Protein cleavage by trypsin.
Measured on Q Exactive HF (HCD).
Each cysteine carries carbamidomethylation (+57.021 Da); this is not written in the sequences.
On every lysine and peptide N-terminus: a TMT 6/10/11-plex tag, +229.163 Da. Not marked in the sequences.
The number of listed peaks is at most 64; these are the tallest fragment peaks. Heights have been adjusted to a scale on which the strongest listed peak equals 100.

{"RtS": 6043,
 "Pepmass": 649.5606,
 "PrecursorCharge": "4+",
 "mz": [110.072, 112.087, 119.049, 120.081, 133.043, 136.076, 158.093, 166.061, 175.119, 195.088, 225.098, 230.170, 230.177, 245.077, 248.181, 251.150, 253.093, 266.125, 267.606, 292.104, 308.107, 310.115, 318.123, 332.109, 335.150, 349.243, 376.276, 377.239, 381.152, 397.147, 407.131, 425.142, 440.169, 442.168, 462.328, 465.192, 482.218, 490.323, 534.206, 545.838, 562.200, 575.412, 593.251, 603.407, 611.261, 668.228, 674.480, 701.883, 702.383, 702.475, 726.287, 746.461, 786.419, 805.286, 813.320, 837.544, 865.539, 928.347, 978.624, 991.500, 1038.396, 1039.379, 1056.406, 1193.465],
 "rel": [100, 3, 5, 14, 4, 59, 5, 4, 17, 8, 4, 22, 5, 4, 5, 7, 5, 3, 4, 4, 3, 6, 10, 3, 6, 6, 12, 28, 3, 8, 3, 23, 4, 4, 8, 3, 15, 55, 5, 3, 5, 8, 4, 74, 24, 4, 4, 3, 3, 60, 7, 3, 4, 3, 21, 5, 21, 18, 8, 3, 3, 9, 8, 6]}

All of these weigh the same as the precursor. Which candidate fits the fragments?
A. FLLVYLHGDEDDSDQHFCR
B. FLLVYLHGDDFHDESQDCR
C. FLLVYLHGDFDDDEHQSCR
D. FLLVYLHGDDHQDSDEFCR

It's D: FLLVYLHGDDHQDSDEFCR.

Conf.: very high, 99%
Assigned peaks: Imm-H (110.072) | Imm-R-NH3 (112.087) | Imm-F (120.081) | Imm-C(cam) (133.043) | Imm-Y (136.076) | y(1)-NH3 (158.093) | y(1) (175.119) | internal-HG (195.088) | internal-DH-CO (225.098) | cleaved tag (230.170) | internal-DE (245.077) | internal-LH (251.150) | internal-DH (253.093) | internal-HQ (266.125) | internal-FC (308.107) | internal-HGD (310.115) | y(2)-NH3 (318.123) | internal-SDE (332.109) | y(2) (335.150) | a(1) (349.243) | b(1) (377.239) | internal-DHQ (381.152) | internal-HGDD (425.142) | a(2) (462.328) | y(3)-NH3 (465.192) | y(3) (482.218) | b(2) (490.323) | a(3) (575.412) | y(4)-H2O (593.251) | b(3) (603.407) | y(4) (611.261) | a(4) (674.480) | b(10)++ (701.883) | b(10)++ iso1 (702.383) | b(4) (702.475) | y(5) (726.287) | y(6) (813.320) | a(5) (837.544) | b(5) (865.539) | y(7) (928.347) | b(6) (978.624) | y(8)-H2O (1038.396) | y(8)-NH3 (1039.379) | y(8) (1056.406) | y(9) (1193.465)